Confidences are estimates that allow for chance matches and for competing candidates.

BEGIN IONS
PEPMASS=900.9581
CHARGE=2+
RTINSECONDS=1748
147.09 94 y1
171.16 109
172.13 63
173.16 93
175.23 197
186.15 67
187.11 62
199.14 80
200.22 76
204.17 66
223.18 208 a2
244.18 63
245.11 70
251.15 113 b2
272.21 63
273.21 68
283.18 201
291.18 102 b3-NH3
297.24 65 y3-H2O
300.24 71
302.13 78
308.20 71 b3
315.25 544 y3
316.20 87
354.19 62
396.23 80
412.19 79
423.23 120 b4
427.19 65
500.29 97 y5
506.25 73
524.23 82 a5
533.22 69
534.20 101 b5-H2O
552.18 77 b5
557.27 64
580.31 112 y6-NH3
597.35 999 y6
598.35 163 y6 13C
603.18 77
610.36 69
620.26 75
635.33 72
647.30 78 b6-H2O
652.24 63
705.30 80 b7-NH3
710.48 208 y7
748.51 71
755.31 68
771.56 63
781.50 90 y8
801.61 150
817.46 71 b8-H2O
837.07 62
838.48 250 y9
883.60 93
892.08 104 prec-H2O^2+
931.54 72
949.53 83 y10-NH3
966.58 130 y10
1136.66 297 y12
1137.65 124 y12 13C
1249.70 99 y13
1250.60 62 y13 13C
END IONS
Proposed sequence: SYGDELGLQGALPGQPAK [99%]
PTMs: none | Formula: C79H125N21O27 | Precursor error: -2.1 ppm | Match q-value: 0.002 | Measured neutral mass: 1799.902 Da | Peptide ends: one end was not made by the enzyme | Stretches of unproven order: S1-Y2, G7-L8, G14-Q15, P16-A17

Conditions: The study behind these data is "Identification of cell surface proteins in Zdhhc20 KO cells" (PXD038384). Biological source: Mus musculus. The sample: material: pancreatic cancer cells; genotype: wild type (parental); extract: cell surface biotinylation enrichment. The enzyme used for digestion was trypsin. Setup: Orbitrap Fusion Lumos, HCD. The fragment scans are low resolution (about ±0.5 m/z).